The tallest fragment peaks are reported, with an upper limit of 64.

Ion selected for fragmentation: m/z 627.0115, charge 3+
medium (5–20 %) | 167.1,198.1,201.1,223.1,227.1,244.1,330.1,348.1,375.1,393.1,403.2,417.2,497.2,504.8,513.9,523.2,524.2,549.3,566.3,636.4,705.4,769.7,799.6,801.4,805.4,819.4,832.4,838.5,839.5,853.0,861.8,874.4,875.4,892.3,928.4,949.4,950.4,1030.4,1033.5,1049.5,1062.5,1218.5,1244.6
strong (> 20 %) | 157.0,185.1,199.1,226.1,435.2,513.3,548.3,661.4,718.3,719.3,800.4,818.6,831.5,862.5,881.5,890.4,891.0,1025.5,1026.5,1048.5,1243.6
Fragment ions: 157.0 [b2]; 167.1 [y1-H2O]; 185.1 [y1]; 226.1 [b3-H2O]; 244.1 [b3]; 330.1 [y2-H2O]; 348.1 [y2]; 417.2 [y3-H2O]; 435.2 [y3]; 513.9 [y13+++]; 548.3 [y4]; 549.3 [y4 isotope]; 636.4 [b6]; 661.4 [y5]; 705.4 [y12++ or a7]; 718.3 [y6]; 719.3 [y6 isotope]; 818.6 [y14++]; 831.5 [y7]; 832.4 [y7 isotope]; 853.0 [y15-H2O++]; 862.5 [y15++]; 890.4 [y16++]; 1030.4 [b10-H2O]; 1033.5 [y9]; 1048.5 [b10]; 1049.5 [b10 isotope]; 1218.5 [b12]; 1243.6 [y11]; 1244.6 [y11 isotope]
Shortlist:
1. VGSPER[+10.0083]PLSDLGLISYR[+10.0083] (0.99)
Mods: a heavy SILAC label on R6 and a heavy SILAC label on R17
Calculated monoisotopic mass: 1878.0114 Da
Precursor error: +0.7 ppm
Matched intensity: 57%
Cleavages seen: 13 of 16
Protein: Histone acetyltransferase KAT7 (KAT7, O95251)
Species: Homo sapiens
Order not fixed by the main ion series: E5-R6, P7-L8, S9-D10

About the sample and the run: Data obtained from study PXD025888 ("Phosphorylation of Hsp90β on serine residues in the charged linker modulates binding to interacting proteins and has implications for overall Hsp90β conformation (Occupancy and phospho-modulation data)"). Sample from Homo sapiens. Data were collected on Orbitrap Fusion. Expect fragment mass errors of up to 0.5 m/z.